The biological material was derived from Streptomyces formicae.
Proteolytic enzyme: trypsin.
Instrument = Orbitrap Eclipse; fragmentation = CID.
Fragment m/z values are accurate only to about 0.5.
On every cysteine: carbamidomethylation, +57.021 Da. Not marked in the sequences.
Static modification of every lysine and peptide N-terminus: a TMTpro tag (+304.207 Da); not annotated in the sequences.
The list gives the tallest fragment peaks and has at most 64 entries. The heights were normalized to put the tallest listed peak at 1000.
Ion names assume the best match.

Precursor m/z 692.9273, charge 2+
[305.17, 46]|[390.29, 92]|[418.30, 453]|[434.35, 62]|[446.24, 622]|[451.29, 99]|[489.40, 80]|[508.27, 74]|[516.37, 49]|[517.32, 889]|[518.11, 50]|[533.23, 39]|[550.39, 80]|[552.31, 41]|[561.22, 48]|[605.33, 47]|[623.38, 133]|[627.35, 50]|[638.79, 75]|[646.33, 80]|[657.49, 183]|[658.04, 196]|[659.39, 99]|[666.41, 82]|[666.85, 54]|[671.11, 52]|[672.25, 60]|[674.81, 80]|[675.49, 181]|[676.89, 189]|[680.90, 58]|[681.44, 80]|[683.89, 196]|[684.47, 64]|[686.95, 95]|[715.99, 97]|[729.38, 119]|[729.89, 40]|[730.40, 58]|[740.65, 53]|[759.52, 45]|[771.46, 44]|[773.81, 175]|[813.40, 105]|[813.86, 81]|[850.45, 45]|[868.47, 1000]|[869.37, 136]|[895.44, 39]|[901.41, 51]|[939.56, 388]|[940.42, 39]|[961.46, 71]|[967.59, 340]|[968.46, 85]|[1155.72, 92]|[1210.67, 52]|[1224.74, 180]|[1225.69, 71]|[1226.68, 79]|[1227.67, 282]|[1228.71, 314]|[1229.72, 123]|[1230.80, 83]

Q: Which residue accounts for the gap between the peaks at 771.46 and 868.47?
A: Gap: 97.01 | Match: proline (P) | Residue mass: 97.05

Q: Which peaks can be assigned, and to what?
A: 446.24 (y4); 561.22 (y5 +D); 771.46 (y7 +PI); 868.47 (y8 +P); 967.59 (y9 +V); 418.30 (b1 +L); 517.32 (b2 +V); 939.56 (b6); 1210.67 (b9 +GTL); 850.45 (y8-H2O); 390.29 (a1); 489.40 (a2); 683.89 (prec-H2O++); 869.37 (y8 isotope); 940.42 (b6 isotope); 968.46 (y9 isotope)

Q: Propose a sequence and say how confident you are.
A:
1. LVPPIDGTLR - firm, 99%

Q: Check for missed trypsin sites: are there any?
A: Zero missed sites.

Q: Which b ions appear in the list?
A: b1, b2, b6 and b9.

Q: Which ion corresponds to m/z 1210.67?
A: m/z 1210.67 is assigned as b9, that is, the first 9 residues (LVPPIDGTL), charge 1+.